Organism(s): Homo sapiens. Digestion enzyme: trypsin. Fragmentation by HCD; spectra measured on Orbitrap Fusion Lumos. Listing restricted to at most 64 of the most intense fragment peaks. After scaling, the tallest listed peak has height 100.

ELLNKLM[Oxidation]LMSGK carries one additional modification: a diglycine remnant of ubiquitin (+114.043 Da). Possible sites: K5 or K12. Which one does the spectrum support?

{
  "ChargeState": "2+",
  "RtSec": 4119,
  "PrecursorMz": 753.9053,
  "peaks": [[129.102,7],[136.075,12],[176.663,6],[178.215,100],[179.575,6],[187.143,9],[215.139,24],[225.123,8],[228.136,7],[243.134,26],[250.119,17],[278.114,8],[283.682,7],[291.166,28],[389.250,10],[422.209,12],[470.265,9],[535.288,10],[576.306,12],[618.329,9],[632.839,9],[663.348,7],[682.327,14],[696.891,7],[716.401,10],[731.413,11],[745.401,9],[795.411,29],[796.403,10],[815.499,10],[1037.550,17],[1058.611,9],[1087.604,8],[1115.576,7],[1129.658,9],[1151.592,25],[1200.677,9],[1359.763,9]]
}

The site that agrees with y3 at 291.166, y6 at 682.327 and y7 at 795.411 is K5 and not K12. The modification is placed on K5, which gives ELLNK[GG]LM[Oxidation]LMSGK.

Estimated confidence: 0.98
Peak labels: 129.102 [y1-H2O]; 215.139 [a2]; 225.123 [b2-H2O]; 228.136 [internal LN]; 243.134 [b2]; 291.166 [y3]; 422.209 [y4]; 470.265 [b4]; 535.288 [y5]; 576.306 [y9++]; 618.329 [y6-CH4SO]; 632.839 [y10++]; 682.327 [y6]; 731.413 [y7-CH4SO]; 745.401 [prec-NH3++]; 795.411 [y7]; 1037.550 [y8]; 1151.592 [y9]; 1200.677 [y10-CH4SO]; 1359.763 [y11-H2O]